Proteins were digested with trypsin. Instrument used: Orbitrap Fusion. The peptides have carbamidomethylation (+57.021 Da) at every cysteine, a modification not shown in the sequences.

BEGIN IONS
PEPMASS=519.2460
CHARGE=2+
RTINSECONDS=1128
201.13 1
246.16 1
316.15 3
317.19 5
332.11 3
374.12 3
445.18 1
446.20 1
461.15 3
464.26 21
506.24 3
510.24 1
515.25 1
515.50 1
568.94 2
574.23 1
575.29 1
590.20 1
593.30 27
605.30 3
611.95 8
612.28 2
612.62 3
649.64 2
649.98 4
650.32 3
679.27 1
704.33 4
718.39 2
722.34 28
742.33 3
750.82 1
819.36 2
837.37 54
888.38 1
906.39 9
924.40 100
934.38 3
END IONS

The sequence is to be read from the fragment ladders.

The precursor's neutral mass is 1036.477 Da, given m/z 519.2460 and charge 2+.

y series | from C-terminus | start H2O + H+ (19.018):
y2 246.16: +227.14 = maybe A + R, or L/I + N, or Q + V; order not shown
y3 317.19: +71.03 = A
y4 464.26: +147.07 = F
y5 593.30: +129.04 = E
y6 722.34: +129.04 = E
y7 837.37: +115.03 = D
y8 924.40: +87.03 = S
Whole peptide (MH+) minus the last y ion: 113.08 = L/I

Take a proton (1.007) as the start and read the b series from the N-terminus:
b ion 316.15: +315.14 = an unresolved gap
b ion 574.23: +258.08 = possibly E + E

Reading, N- to C-terminus: LSDEEFA<gap 227.14> (unresolved stretches are given as masses). Each L may be isoleucine.

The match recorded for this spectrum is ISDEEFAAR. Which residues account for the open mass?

227.14 Da is AR, whose residues add up to 227.138.
Its calculated mass is 1036.483 Da, and the precursor gives 1036.477.

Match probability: 99%
Peak labels: 924.40 is y8, 837.37 is y7, 722.34 is y6, 593.30 is y5, 464.26 is y4, 906.39 is y8-H2O, 317.19 is y3, 704.33 is y6-H2O, 461.15 is SDEE internal, 316.15 is b3, 332.11 is SDE internal, 374.12 is DEE internal, 819.36 is y7-H2O, 574.23 is b5, 246.16 is y2, 510.24 is prec-H2O 2+, 575.29 is y5-H2O